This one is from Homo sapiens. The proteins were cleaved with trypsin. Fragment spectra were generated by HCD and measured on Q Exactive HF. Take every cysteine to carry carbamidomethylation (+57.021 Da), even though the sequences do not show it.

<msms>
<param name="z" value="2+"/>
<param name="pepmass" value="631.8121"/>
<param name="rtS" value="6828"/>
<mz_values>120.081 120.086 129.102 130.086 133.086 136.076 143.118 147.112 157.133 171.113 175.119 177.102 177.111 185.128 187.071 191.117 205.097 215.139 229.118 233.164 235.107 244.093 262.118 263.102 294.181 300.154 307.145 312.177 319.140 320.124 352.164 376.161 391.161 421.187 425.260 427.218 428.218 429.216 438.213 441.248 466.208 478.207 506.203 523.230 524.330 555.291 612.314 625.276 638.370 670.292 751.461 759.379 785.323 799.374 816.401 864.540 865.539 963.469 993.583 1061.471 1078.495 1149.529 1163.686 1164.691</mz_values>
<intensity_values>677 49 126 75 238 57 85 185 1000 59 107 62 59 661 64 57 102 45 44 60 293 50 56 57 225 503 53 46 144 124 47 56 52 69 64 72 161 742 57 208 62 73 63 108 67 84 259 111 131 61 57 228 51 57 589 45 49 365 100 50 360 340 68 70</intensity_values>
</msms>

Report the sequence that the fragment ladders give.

Precursor neutral mass is 1261.610 Da (m/z 631.8121, charge state 2+).

Stepping through the y ions from the C-terminus, beginning from water plus a proton (19.018):
y1 147.112: +128.094 = K
y2 294.181: +147.069 = F
y3 441.248: +147.067 = F
y4 555.291: +114.043 = N
y5 612.314: +57.023 = G
y6 759.379: +147.065 = F
y7 816.401: +57.022 = G
y8 963.469: +147.068 = F
y9 1078.495: +115.026 = D
y10 1149.529: +71.034 = A
The gap from the last y ion to the whole peptide (MH+) is 113.09, which corresponds to L/I

b ladder (N-terminus first), start = proton (1.007):
b2 185.128: +184.121 = a gap that could be A + L/I
b3 300.154: +115.026 = D

The peptide in the match is IADFGFGNFFK, at 1261.613 Da by calculation. Note that the steps do not separate L from I.

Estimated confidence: near certain
Peak labels: 157.133 is a2, 429.216 is b4-H2O, 120.081 is Imm-F, 185.128 is b2, 816.401 is y7, 300.154 is b3, 963.469 is y8, 1078.495 is y9, 1149.529 is y10, 235.107 is int(DF-CO), 612.314 is y5, 759.379 is y6, 294.181 is y2, 441.248 is y3, 147.112 is y1, 319.140 is int(FGN), 129.102 is y1-H2O, 320.124 is int(DFG), 205.097 is int(FG), 555.291 is y4, 130.086 is y1-NH3, 187.071 is int(AD), 177.102 is int(FG-CO), 466.208 is int(FGNF), 263.102 is int(DF), 799.374 is y7-NH3, 376.161 is int(GFGN), 262.118 is int(NF), 391.161 is int(ADFG), 1061.471 is y9-NH3, 352.164 is int(FGF)
Probable co-eluting peptide: IGSDQDLGIELLNVLHR (3+), giving 171.113 is b2, 175.119 is y1, 312.177 is y2, 425.260 is y3, 524.330 is y4, 638.370 is y5, 864.540 is y7, 993.583 is y8, 1163.686 is y10